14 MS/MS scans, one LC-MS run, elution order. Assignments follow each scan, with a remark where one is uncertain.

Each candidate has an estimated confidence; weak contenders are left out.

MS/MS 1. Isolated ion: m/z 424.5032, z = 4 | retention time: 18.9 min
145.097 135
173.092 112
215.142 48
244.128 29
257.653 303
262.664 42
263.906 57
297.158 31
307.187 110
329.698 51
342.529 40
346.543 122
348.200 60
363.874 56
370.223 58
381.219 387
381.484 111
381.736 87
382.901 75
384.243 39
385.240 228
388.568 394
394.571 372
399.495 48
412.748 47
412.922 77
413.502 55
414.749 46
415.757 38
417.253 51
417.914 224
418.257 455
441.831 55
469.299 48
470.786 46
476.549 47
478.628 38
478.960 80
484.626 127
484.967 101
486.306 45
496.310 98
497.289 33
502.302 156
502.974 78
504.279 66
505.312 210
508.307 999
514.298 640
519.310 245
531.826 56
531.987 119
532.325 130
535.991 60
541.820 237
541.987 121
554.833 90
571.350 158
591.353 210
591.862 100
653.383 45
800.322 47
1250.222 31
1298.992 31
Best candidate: TAASKKAPAQKVPAQKA (prob. 0.99)
Share of listed intensity explained: 53%
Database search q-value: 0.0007
Observed mass: 1693.984 Da
Order not shown by the fragments: S4-K5, A9-K11, A14-K16
Ions assigned: 145.097 a2, 173.092 b2, 244.128 b3, 257.653 y5++, 297.158 PAQ internal, 307.187 y6++, 329.698 b7++, 346.543 y10+++, 370.223 y11+++, 381.484 y15++++, 381.736 y15++++ iso1, 394.571 b12+++, 412.922 y12+++, 417.253 y4, 470.786 y9++, 484.626 y14+++, 508.307 y15+++, 514.298 y5, 519.310 y10++, 531.987 y16+++, 532.325 y16+++ iso1, 535.991 b16+++, 541.820 b11++, 554.833 y11++, 591.353 b12++

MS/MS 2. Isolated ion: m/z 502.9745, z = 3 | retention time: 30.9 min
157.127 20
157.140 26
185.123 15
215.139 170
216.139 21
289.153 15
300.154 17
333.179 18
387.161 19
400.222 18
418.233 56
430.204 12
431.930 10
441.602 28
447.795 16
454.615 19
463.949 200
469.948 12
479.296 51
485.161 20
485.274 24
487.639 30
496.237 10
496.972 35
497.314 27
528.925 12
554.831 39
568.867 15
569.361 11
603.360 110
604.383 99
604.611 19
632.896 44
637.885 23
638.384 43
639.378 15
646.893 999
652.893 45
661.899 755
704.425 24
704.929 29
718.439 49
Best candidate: ALDANKKKRAPVPV (prob. 0.90)
Share of listed intensity explained: 73%
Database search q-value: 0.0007
Observed mass: 1505.902 Da
Order not shown by the fragments: N5-K6, K7-V12, P13-V14
Ions assigned: 215.139 y2, 300.154 b3, 441.602 y12+++, 447.795 y8++, 479.296 y13+++, 496.972 precursor-H2O+++, 568.867 y10++, 604.383 y11++, 637.885 b12-H2O++, 638.384 b12-NH3++, 646.893 b12++, 652.893 y12-H2O++, 661.899 y12++, 718.439 y13++

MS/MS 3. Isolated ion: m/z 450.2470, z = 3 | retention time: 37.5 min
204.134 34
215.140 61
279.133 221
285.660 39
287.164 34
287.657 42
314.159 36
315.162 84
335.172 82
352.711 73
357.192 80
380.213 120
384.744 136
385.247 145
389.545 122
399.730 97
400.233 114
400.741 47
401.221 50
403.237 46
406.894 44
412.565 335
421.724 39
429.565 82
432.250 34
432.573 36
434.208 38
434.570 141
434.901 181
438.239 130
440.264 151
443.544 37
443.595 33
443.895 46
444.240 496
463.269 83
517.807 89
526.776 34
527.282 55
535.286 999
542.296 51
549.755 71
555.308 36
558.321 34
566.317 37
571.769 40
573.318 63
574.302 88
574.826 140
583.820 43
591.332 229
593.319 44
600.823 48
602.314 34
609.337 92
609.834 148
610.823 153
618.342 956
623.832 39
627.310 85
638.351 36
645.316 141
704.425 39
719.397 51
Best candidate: [Acetyl]-ASNKTTLQKMGK (prob. 0.99)
Share of listed intensity explained: 44%
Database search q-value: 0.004
Observed mass: 1347.719 Da
Order not shown by the fragments: K4-T5, G11-K12
Ions assigned: 204.134 y2, 287.657 y5-NH3++, 314.159 b6-H2O++, 335.172 y3, 352.711 y6++, 403.237 y7++, 412.565 y11+++, 444.240 precursor-H2O+++, 463.269 y4, 517.807 y9++, 566.317 y10-NH3++, 574.302 y5-NH3, 574.826 y10++, 591.332 y5, 609.337 y11-H2O++, 609.834 y11-NH3++, 618.342 y11++, 627.310 b6-H2O, 645.316 b6, 704.425 y6

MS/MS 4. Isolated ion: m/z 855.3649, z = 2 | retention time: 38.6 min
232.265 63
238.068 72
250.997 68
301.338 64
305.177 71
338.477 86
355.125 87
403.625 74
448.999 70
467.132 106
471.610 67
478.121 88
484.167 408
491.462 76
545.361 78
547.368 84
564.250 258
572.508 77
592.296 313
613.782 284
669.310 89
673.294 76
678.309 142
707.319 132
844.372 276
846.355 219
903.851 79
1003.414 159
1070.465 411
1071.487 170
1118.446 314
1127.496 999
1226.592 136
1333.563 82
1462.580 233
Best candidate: [Gln->pyro-Glu]-QNEEVGPEHDSQETK (prob. 0.99)
Share of listed intensity explained: 74%
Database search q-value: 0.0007
Observed mass: 1708.715 Da
Order not shown by the fragments: Q1-E3, P7-E8, S11-E13, T14-K15
Ions assigned: 355.125 b3, 467.132 b4-NH3, 484.167 b4, 564.250 y10++, 592.296 y5, 613.782 y11++, 669.310 y12-H2O++, 678.309 y12++, 707.319 y6, 844.372 y7, 846.355 precursor-H2O++, 1003.414 b9, 1070.465 y9, 1118.446 b10, 1127.496 y10, 1462.580 b13

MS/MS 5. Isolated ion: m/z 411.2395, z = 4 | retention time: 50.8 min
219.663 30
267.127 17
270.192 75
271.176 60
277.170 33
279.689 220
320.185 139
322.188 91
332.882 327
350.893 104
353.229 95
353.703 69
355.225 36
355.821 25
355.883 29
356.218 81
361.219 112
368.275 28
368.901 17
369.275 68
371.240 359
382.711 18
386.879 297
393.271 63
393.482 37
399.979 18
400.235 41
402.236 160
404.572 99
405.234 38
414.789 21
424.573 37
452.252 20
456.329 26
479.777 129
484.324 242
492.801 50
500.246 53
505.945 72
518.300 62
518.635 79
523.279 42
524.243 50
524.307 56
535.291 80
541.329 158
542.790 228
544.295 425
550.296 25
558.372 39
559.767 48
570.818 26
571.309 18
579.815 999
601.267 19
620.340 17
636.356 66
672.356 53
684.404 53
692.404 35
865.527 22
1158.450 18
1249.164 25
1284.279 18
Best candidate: RLTIAEERDKRLAA (prob. 0.99)
Share of listed intensity explained: 61%
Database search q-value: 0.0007
Observed mass: 1640.929 Da
Order not shown by the fragments: R1-L2, R8-D9, K10-A13
Ions assigned: 270.192 b2, 271.176 y5-NH3++, 277.170 y7+++, 279.689 y5++, 320.185 y8+++, 353.229 b3-H2O, 371.240 b3, 386.879 y10+++, 424.573 y11+++, 456.329 a4, 479.777 y8++, 484.324 b4, 518.300 b13+++, 518.635 b13+++ iso1, 535.291 y9-H2O++, 542.790 b9++, 544.295 y9++, 558.372 y5, 579.815 y10++, 636.356 y11++, 684.404 b6

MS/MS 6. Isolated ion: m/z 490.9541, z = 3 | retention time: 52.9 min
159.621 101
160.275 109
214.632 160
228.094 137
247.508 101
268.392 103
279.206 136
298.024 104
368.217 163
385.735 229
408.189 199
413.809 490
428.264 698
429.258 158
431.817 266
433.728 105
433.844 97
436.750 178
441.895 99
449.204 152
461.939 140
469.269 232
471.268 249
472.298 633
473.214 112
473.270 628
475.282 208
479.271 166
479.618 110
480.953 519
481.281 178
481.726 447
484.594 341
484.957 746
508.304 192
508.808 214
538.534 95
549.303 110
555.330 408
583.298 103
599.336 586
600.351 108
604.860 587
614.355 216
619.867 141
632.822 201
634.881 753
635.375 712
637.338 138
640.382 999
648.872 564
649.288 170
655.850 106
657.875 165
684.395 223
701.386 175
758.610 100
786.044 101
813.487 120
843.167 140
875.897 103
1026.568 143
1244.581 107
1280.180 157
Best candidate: SSAVRLRSSVPGVR (prob. 0.90)
Share of listed intensity explained: 35%
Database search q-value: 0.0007
Observed mass: 1469.840 Da
Order not shown by the fragments: S1-L6, S9-V10, P11-G12
Ions assigned: 214.632 y4++, 228.094 b3-H2O, 385.735 b7++, 428.264 y4, 429.258 b8++, 484.957 precursor-H2O+++, 555.330 y10-NH3++, 599.336 b12++, 604.860 y11-NH3++, 614.355 b6, 640.382 y12-NH3++, 648.872 b13++, 701.386 y7, 1026.568 b10-NH3

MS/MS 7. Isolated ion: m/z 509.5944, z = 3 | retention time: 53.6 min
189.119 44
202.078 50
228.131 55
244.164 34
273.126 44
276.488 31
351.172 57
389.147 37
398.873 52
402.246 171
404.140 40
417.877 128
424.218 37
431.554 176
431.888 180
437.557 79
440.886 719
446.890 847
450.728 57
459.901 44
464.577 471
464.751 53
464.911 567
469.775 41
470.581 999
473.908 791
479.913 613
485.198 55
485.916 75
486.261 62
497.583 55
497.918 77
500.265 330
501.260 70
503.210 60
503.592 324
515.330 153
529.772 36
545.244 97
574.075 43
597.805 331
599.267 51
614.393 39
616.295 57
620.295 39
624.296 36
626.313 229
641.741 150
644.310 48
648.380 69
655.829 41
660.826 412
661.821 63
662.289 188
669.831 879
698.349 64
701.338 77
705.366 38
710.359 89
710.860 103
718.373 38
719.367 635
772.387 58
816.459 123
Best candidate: [Gln->pyro-Glu]-QYNRVGKVEHGSVA (prob. 0.99)
Share of listed intensity explained: 30%
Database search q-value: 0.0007
Observed mass: 1525.761 Da
Order not shown by the fragments: Q1-N3, E9-H10
Ions assigned: 273.126 b4++, 351.172 b6++, 389.147 b3, 464.751 b8++, 503.592 precursor-H2O+++, 545.244 b4, 597.805 b10++, 599.267 y6, 626.313 b11++, 644.310 b5, 660.826 b12-H2O++, 669.831 b12++, 698.349 y7, 701.338 b6, 710.359 b13-H2O++, 710.860 b13-NH3++, 719.367 b13++

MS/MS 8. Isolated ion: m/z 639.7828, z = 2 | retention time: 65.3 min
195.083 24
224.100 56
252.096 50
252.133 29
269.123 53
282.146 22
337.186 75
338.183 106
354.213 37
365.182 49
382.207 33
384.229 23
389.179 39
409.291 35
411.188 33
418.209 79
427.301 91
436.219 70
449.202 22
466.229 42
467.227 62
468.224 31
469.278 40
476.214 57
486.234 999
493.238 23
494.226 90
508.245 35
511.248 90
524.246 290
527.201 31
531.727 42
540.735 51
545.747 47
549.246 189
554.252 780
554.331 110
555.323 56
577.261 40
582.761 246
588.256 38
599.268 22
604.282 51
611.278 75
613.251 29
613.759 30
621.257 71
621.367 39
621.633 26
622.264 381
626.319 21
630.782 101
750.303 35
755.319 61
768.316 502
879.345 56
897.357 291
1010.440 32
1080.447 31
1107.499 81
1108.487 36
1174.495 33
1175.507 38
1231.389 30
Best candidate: NGPLEEDGERY (prob. 0.99)
Share of listed intensity explained: 53%
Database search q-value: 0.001
Observed mass: 1277.551 Da
Order not shown by the fragments: E6-D7
Ions assigned: 252.096 b3-NH3, 269.123 b3, 338.183 y2, 354.213 a4, 365.182 b4-NH3, 382.207 b4, 467.227 y3, 493.238 b5-H2O, 494.226 b5-NH3, 511.248 b5, 524.246 y4, 540.735 b10-NH3++, 549.246 b10++, 554.252 y9++, 582.761 y10++, 621.257 y5-H2O, 630.782 precursor-H2O++, 750.303 y6-H2O, 755.319 b7, 768.316 y6, 879.345 y7-H2O, 897.357 y7, 1010.440 y8, 1080.447 b10-NH3, 1107.499 y9

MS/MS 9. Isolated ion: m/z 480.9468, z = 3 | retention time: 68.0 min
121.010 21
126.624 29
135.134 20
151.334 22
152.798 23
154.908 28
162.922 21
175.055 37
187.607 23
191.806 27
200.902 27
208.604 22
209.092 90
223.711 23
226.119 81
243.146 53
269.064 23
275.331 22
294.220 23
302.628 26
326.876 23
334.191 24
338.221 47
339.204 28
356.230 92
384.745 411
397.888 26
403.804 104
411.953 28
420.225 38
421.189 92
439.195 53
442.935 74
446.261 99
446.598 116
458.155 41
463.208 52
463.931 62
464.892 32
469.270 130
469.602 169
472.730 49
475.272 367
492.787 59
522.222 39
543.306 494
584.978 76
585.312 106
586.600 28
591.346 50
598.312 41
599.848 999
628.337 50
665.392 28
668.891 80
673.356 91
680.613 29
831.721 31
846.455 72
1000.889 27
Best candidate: NKLTSEARGRIPV (prob. 0.90)
Share of listed intensity explained: 56%
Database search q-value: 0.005
Observed mass: 1439.819 Da
Order not shown by the fragments: S5-E6, A7-V13
Ions assigned: 226.119 b2-NH3, 243.146 b2, 338.221 b3-H2O, 339.204 b3-NH3, 356.230 b3, 384.745 y7++, 442.935 y12+++, 475.272 precursor-NH3+++, 492.787 y9++, 543.306 y10++, 591.346 y11-NH3++, 599.848 y11++, 673.356 b6

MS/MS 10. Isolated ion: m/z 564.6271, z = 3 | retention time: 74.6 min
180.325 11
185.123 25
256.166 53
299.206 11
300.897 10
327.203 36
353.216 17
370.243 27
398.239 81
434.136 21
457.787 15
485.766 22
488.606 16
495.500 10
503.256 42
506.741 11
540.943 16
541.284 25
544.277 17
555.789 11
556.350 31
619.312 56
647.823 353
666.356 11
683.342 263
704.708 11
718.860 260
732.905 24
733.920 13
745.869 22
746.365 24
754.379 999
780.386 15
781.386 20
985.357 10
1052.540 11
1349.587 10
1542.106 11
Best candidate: ALAAAGYDVEKNNSRI (prob. 0.90)
Share of listed intensity explained: 85%
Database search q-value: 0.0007
Observed mass: 1690.859 Da
Order not shown by the fragments: A1-L2, Y7-I16
Ions assigned: 256.166 b3, 299.206 a4, 327.203 b4, 370.243 a5, 398.239 b5, 503.256 y14+++, 619.312 y10++, 647.823 y11++, 683.342 y12++, 718.860 y13++, 745.869 y14-NH3++, 746.365 y14-NH3++ iso1, 754.379 y14++

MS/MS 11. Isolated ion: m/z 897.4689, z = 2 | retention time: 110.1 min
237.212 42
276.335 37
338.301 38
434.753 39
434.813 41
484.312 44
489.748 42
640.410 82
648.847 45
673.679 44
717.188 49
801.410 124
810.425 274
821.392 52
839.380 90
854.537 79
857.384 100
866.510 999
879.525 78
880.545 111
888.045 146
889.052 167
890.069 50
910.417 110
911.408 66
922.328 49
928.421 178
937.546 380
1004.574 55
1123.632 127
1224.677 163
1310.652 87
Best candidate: AQGGQQTWAPERPLVGV (prob. 0.90)
Share of listed intensity explained: 69%
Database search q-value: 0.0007
Observed mass: 1792.923 Da
Order not shown by the fragments: A1-Q6, P10-E11, P13-V15, G16-V17
Ions assigned: 484.312 y5, 640.410 y6, 801.410 b15-H2O++, 810.425 b15++, 839.380 b8-H2O, 857.384 b8, 866.510 y8, 910.417 b9-H2O, 911.408 b9-NH3, 928.421 b9, 937.546 y9, 1123.632 y10, 1224.677 y11

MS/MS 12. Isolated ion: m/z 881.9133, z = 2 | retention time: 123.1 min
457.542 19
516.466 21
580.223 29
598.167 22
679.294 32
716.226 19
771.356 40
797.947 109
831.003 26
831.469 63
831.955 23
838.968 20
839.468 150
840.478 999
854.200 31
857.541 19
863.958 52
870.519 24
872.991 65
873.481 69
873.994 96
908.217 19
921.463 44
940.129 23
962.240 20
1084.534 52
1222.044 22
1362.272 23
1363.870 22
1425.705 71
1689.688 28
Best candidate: VYSDDVYKENLVDGF (prob. 0.90)
Share of listed intensity explained: 10%
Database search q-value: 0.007
Observed mass: 1761.812 Da
Order not shown by the fragments: V1-D5, K8-V12, D13-F15
Ions assigned: 580.223 b5, 679.294 b6, 921.463 y8, 1084.534 y9, 1425.705 b12

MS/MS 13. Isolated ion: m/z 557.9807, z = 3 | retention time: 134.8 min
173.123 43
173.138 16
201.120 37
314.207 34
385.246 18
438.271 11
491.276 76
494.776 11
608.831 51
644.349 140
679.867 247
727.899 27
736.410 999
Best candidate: SILAAIDEASKKLNAQ (prob. 0.90)
Share of listed intensity explained: 94%
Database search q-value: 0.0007
Observed mass: 1670.920 Da
Order not shown by the fragments: S1-I2, I6-D7, E8-Q16
Ions assigned: 314.207 b3, 385.246 b4, 438.271 b5-H2O, 491.276 y14+++, 494.776 y9++, 608.831 y11++, 644.349 y12++, 679.867 y13++, 727.899 y14-NH3++, 736.410 y14++

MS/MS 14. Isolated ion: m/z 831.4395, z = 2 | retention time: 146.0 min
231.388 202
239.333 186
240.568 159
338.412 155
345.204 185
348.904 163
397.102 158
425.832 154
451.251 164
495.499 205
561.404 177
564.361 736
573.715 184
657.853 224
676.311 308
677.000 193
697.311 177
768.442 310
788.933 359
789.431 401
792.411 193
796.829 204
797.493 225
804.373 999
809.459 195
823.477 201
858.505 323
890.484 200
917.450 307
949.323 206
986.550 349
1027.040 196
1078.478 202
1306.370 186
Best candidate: IYLNQLLQEDSLNV (prob. 0.60); alternatively another sequence or form (prob. 0.40)
Observed mass: 1660.864 Da
Ions assigned: 676.311 y6, 804.373 y7, 858.505 b7, 917.450 y8, 986.550 b8

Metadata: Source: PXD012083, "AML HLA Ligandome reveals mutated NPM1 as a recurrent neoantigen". Sample from Homo sapiens. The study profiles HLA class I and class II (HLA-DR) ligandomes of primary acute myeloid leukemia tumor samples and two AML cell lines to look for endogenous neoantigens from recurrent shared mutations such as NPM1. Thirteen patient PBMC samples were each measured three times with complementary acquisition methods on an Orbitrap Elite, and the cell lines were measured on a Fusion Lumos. Experimental condition: material: peripheral blood mononuclear cells; clinical group: acute myeloid leukemia; extract: HLA-bound peptides (immunoprecipitation). Data were acquired on peptides that had not been treated with a protease. Fragment ions were generated by CID.